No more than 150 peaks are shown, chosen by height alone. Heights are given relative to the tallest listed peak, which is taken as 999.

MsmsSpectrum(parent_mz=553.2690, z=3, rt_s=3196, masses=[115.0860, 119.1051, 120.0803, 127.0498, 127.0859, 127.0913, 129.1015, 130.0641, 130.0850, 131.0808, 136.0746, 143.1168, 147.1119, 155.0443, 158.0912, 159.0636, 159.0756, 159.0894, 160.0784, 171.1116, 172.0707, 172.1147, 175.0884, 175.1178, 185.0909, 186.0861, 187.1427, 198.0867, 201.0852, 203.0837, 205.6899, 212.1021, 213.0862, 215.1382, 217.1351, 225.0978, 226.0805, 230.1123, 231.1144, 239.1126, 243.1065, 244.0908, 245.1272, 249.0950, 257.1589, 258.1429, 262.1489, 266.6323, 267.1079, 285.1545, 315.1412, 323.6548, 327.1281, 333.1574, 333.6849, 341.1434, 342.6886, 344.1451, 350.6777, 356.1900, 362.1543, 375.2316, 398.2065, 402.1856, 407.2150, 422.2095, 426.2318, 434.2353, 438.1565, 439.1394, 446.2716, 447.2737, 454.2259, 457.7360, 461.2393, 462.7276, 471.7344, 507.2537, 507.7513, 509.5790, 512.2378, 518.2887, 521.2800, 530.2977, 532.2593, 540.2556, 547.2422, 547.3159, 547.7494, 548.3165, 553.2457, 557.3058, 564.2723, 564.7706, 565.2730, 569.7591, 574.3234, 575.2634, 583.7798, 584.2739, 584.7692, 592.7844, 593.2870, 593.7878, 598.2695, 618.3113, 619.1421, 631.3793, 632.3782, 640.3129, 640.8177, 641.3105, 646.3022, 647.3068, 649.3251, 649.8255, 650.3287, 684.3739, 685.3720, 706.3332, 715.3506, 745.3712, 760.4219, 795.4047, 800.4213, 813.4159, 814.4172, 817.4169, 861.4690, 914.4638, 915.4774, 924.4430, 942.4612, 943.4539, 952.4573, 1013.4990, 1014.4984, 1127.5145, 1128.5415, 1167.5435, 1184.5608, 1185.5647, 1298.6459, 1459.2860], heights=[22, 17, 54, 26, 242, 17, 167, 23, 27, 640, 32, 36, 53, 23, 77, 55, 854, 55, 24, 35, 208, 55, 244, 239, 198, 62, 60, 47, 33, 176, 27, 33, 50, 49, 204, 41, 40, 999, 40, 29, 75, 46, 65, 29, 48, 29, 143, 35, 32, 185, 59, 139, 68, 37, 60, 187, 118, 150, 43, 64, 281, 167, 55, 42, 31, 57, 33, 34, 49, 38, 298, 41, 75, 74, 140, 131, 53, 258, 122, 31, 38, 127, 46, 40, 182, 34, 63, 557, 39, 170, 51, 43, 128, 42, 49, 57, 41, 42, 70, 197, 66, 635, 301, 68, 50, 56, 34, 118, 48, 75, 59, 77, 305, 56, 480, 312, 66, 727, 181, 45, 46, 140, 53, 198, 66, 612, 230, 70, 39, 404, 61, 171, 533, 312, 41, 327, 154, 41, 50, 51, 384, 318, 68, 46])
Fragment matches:
b3: 230.1123
b2: 159.0756
y6: 684.3739
a2: 131.0808
y11(2+): 592.7844
y7: 813.4159
y5: 547.3159
y8: 942.4612
y12(2+): 649.3251
y11: 1184.5608
y9: 1013.4990
y11 isotope: 1185.5647
y12(2+) isotope: 649.8255
y11(2+) isotope: 593.2870
y4: 446.2716
y9(2+): 507.2537
int AM-CO: 175.0884
y1: 175.1178
y7 isotope: 814.4172
int GN: 172.0707
y7-H2O: 795.4047
y11-NH3(2+): 584.2739
int LGN: 285.1545
y6 isotope: 685.3720
int AM: 203.0837
y8-H2O: 924.4430
y5 isotope: 548.3165
y3: 375.2316
y9 isotope: 1014.4984
y2: 262.1489
y8-H2O(2+): 462.7276
y10(2+): 564.2723
y9(2+) isotope: 507.7513
y6(2+): 342.6886
y1-NH3: 158.0912
y12-H2O(2+): 640.3129
int GNA: 243.1065
y11-H2O(2+): 583.7798
y11(2+) 2nd isotope: 593.7878
y12(2+) 2nd isotope: 650.3287
y2-NH3: 245.1272
int LGNA: 356.1900
b11-H2O(2+): 547.2422
int NA: 186.0861
y6-H2O(2+): 333.6849
y12-H2O(2+) isotope: 640.8177
y7-H2O(2+): 398.2065
y8(2+): 471.7344
y11-NH3: 1167.5435
y10(2+) 2nd isotope: 565.2730
y13-NH3(2+): 706.3332
y10(2+) isotope: 564.7706
y4 isotope: 447.2737
b3 isotope: 231.1144
y5-NH3: 530.2977
int LG-CO: 143.1168
int LG: 171.1116
int AE: 201.0852
b3-H2O: 212.1021
int EH: 267.1079
y7(2+): 407.2150
int HT: 239.1126
int EH-H2O: 249.0950
b2 isotope: 160.0784
Best hit: SAAMLGNAEEHTALSR
Probability: 99%
Modified residues: none
Theoretical neutral mass: 1656.7890 Da
Cleavages seen: 14 of 15
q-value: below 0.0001

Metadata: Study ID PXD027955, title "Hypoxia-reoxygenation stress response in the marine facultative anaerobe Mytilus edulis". The sample derives from Mytilus edulis. Sample details: material: digestive gland mitochondria; extract: phosphoprotein enrichment; treatment: normoxic control. Enzyme: trypsin. The experiment used Q Exactive as its mass spectrometer.